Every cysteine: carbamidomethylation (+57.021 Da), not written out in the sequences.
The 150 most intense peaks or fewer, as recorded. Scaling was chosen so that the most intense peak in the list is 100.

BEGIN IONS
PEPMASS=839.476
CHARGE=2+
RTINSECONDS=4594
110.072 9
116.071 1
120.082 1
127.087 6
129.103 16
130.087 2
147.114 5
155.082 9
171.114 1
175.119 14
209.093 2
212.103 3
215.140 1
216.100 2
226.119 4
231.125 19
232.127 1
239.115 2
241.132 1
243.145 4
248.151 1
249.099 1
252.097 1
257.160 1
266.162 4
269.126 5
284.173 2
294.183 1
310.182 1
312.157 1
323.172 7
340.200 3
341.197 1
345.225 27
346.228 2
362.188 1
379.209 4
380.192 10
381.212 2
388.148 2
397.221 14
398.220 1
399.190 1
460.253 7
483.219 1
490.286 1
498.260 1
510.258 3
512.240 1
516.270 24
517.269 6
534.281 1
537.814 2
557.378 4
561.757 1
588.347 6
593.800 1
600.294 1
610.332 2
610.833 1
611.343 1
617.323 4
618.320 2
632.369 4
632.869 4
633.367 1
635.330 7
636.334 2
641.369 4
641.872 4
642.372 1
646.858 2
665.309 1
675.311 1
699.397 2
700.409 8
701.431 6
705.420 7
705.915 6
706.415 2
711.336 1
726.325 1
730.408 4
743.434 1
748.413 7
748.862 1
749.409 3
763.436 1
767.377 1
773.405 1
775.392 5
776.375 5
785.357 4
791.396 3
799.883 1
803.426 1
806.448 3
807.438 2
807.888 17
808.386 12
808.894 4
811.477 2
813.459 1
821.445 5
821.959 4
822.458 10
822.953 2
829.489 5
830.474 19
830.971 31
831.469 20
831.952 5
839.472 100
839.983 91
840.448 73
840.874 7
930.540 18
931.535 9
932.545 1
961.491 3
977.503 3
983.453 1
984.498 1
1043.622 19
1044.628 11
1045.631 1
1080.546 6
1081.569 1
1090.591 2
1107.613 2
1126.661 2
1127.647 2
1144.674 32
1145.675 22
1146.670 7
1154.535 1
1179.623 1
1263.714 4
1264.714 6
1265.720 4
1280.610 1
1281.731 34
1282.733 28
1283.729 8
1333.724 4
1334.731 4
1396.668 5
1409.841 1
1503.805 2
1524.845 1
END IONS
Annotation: {"175.12": "y1", "345.23": "y3", "460.25": "y4", "588.35": "y5", "701.43": "y6", "829.49": "y7", "930.54": "y8", "1043.62": "y9", "1144.67": "y10", "1281.73": "y11", "641.37": "y11^2+", "1409.84": "y12", "705.42": "y12^2+", "155.08": "b2", "269.13": "b3", "397.22": "b4", "534.28": "b5", "635.33": "b6", "748.41": "b7", "1090.59": "b10", "1333.72": "b12", "257.16": "y2-NH3", "811.48": "y7-H2O", "1126.66": "y10-H2O", "1127.65": "y10-NH3", "1263.71": "y11-H2O", "1264.71": "y11-NH3", "632.37": "y11-H2O^2+", "252.10": "b3-NH3", "379.21": "b4-H2O", "380.19": "b4-NH3", "516.27": "b5-H2O", "617.32": "b6-H2O", "730.41": "b7-H2O", "127.09": "a2", "241.13": "a3", "830.47": "parent-H2O^2+", "830.97": "parent-NH3^2+", "839.47": "parent^2+", "171.11": "internal-AV", "212.10": "internal-PN", "215.14": "internal-TL", "239.12": "internal-HT", "243.15": "internal-NK", "266.16": "internal-KH", "340.20": "internal-PNK", "110.07": "H immonium", "346.23": "y3 iso1", "517.27": "b5-H2O iso1", "618.32": "b6-H2O iso1", "632.87": "y11-H2O^2+ iso1", "633.37": "y11-H2O^2+ iso2", "636.33": "b6 iso1", "641.87": "y11^2+ iso1", "642.37": "y11^2+ iso2", "705.92": "y12^2+ iso1", "706.42": "y12^2+ iso2", "831.47": "parent-NH3^2+ iso1", "931.54": "y8 iso1", "932.55": "y8 iso2", "1044.63": "y9 iso1", "1045.63": "y9 iso2", "1145.68": "y10 iso1", "1146.67": "y10 iso2", "1265.72": "y11-NH3 iso1", "1282.73": "y11 iso1", "1283.73": "y11 iso2", "1334.73": "b12 iso1"}
Match: GPNKHTLTQIKDAVR 99%
Modified residues: none
Elemental formula: C72H124N24O22
Theoretical neutral mass: 1676.9322 Da
Matched intensity: 61%
Bond coverage: 12 of 14
Protein match: T-complex protein 1 subunit zeta (CCT6A, P40227)
Residues: 378-392
Observed mass: 1676.937 Da
Order not fixed by the main ion series: G1-P2, A13-V14

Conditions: The sample analysed here came from Homo sapiens. The proteins underwent trypsin digestion. The experiment used HCD for fragmentation.